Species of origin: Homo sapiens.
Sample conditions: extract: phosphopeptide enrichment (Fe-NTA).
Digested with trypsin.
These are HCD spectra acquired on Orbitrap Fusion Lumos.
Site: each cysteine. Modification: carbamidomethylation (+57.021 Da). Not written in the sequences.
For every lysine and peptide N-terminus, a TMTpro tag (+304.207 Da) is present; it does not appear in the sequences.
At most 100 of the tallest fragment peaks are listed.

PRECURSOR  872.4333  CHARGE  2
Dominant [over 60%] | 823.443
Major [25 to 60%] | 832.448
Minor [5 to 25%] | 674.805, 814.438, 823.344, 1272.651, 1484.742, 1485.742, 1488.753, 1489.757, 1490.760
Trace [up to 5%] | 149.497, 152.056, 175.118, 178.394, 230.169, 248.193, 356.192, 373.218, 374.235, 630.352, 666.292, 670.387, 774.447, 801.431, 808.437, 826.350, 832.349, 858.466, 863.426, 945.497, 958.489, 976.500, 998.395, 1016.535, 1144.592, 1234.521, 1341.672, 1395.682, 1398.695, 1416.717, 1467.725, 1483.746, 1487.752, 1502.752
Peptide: S(+79.97)GAQASSTPLSPTR
Match confidence: 99%
Modifications: phosphorylation on S1 | Error: -0.3 ppm | Intensity explained: 47% | Bonds covered: 8 of 13 | Protein: Prelamin-A/C (LMNA, P02545) | Neutral mass: 1742.852 Da | Order not fixed by the main ion series: G2-A3, S7-T8, P9-S11, P12-T13
Assigned peaks: 175.118: y(1), 356.192: y(3)-NH3, 373.218: y(3), 630.352: b(4)-H3PO4, 670.387: y(6), 823.443: parent-H3PO4²⁺, 858.466: y(8), 863.426: parent-H2O²⁺, 945.497: y(9), 976.500: b(8)-H3PO4, 1016.535: y(10), 1144.592: y(11), 1272.651: y(13)